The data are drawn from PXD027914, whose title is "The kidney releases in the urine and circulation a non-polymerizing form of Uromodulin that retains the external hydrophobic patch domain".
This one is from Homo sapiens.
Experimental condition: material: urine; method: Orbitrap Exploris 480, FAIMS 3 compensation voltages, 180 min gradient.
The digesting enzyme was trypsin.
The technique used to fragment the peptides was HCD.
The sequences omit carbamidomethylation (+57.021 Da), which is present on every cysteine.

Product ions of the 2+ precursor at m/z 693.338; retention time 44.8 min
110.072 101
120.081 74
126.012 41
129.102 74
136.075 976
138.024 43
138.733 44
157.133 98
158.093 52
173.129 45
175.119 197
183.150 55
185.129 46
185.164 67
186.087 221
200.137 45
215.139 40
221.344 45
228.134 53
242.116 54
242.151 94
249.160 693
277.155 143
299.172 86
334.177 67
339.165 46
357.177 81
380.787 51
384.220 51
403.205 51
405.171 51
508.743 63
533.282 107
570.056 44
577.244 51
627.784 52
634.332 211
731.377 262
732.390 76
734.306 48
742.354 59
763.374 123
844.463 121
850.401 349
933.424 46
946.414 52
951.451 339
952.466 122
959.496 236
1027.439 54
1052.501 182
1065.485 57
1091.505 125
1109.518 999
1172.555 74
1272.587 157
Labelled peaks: {"175.119": "y(1) +R", "533.282": "y(4) +ATW", "634.332": "y(5) +T", "763.374": "y(6) +E", "850.401": "y(7) +S", "951.451": "y(8) +T", "1052.501": "y(9) +T", "1109.518": "y(10) +G", "1272.587": "y(11) +Y", "277.155": "b(2) +LY", "334.177": "b(3) +G", "158.093": "y(1)-17", "1091.505": "y(10)-18", "249.160": "a(2)", "136.075": "Y immonium"}
ID: LYGTTSETATWR, probability 0.99
Formula: C61H92N16O21
Calculated monoisotopic mass: 1384.6623 Da
Source protein: Neprilysin (MME, P08473)
Peptide ends: one end was not made by the enzyme